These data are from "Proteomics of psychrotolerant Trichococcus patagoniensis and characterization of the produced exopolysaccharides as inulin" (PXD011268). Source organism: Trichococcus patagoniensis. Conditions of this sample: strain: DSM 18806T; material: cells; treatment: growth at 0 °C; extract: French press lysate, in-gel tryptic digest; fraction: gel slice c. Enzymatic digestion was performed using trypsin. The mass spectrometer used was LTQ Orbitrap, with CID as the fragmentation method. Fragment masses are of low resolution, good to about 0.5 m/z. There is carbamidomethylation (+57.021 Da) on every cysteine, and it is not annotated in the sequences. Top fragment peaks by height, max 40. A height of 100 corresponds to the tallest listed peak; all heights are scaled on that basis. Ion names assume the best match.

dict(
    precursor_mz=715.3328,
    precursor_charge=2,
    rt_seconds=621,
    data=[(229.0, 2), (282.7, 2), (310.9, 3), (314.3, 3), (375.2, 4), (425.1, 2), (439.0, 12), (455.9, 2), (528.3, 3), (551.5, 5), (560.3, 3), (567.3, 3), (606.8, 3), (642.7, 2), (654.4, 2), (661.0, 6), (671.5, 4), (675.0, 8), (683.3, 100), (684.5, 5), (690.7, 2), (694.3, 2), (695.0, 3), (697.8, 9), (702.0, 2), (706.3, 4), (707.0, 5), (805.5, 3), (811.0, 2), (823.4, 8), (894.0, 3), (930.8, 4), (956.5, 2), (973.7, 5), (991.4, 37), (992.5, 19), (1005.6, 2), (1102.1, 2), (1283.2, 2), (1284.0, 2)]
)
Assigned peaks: 425.1 = y(3) +YDK, 695.0 = y(5) +NR, 823.4 = y(6) +Q, 991.4 = y(8) +PA, 560.3 = y(9)^2 +Q, 310.9 = b(2) +M(+15.99)Y, 439.0 = b(3) +Q, 706.3 = precursor-18^2, 992.5 = y(8) 13C
Assignment: M(+15.99)YQPAQNRYDK (high)
Mods: oxidation on M1; Molecular formula: C61H92N18O20S; Monoisotopic mass: 1428.6456 Da; Bonds covered: 5 of 10; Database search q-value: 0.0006; Organism: Trichococcus patagoniensis; Precursor neutral mass: 1428.651 Da